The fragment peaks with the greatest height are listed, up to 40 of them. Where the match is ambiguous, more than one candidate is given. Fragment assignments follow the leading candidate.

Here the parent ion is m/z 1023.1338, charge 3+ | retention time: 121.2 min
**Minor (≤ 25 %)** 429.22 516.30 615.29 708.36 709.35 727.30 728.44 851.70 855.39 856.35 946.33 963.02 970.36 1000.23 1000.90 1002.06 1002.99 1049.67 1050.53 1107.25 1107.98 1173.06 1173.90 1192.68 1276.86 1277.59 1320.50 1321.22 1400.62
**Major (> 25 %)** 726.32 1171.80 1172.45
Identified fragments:
y3 +C(cam)SY: 429.22
y6 +PLS: 726.32
y7 +E: 855.39
y8 +D: 970.36
b9: 1192.68
b16++: 1000.23
b17++ +V: 1049.67
b18++ +D: 1107.25
b19++ +E: 1171.80
b21++ +PL: 1276.86
b22++ +S: 1320.50
b23++ +C(cam): 1400.62
y7 M+1: 856.35
Peptide call: (tmt)-FLC(cam)DEGAGISGDYIDRVDEPLSC(cam)SY
P(correct): 0.90
Elemental formula: C129[13C]4H200N31[15N]O47S2
Calculated monoisotopic mass: 3066.3790 Da
Mass error: +0.2 ppm
Intensity explained: 72%
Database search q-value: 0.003
Protein: Protein OS-9 (OS9, Q13438)
Location: 194-218
Organism: Homo sapiens
Neutral mass: 3066.380 Da
Residues whose order the peaks leave open: F1-I9, S10-R16, P20-L21, S24-Y25

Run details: The origin of the sample is Homo sapiens. The digest was prepared with trypsin. Note that the data were acquired on Orbitrap Fusion Lumos with CID fragmentation. Low-resolution MS/MS; allow 0.5 m/z on fragment masses.